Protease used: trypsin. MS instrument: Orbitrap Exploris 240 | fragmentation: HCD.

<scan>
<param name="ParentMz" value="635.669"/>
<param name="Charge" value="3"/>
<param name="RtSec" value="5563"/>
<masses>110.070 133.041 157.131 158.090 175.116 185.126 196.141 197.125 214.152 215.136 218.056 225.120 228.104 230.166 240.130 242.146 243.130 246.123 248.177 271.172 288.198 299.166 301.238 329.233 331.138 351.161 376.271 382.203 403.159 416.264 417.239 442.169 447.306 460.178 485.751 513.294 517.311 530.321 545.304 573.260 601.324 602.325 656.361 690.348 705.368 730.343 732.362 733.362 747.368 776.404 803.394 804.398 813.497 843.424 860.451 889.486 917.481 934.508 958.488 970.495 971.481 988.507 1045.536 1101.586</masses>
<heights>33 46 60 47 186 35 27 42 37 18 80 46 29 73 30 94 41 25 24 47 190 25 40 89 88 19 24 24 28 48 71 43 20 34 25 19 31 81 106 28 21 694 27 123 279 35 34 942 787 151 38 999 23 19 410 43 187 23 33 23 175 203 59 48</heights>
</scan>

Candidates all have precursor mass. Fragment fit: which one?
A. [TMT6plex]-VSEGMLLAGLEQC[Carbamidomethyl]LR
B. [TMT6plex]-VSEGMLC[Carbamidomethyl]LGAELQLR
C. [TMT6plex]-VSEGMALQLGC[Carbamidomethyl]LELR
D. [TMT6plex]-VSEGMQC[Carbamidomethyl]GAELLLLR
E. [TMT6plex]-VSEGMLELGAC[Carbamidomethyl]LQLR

C, which is [TMT6plex]-VSEGMALQLGC[Carbamidomethyl]LELR. Number of matched b and y ions: 7 for A, 7 for B, 16 for C, 7 for D and 7 for E.

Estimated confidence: 99%
What each peak is:
133.041 → immonium C(cam)
157.131 → internal-AL-CO
158.090 → y1-NH3
175.116 → y1
185.126 → internal-AL
214.152 → internal-LQ-CO
215.136 → internal-LE-CO
218.056 → internal-GC[Carbamidomethyl]
225.120 → internal-LE-H2O
230.166 → cleaved tag
242.146 → internal-LQ
243.130 → internal-LE
271.172 → y2-NH3
288.198 → y2
299.166 → internal-QLG
301.238 → a1
329.233 → b1
331.138 → internal-LGC[Carbamidomethyl]
403.159 → internal-C[Carbamidomethyl]LE
416.264 → b2
417.239 → y3
460.178 → internal-GC[Carbamidomethyl]LE
485.751 → y8-H2O^2
513.294 → y4-NH3
517.311 → a3
530.321 → y4
545.304 → b3
602.325 → b4
690.348 → y5
705.368 → a5
730.343 → y6-NH3
733.362 → b5
747.368 → y6
776.404 → a6
804.398 → b6
843.424 → y7-NH3
860.451 → y7
889.486 → a7
917.481 → b7
970.495 → y8-H2O
971.481 → y8-NH3
988.507 → y8
1045.536 → b8
1101.586 → y9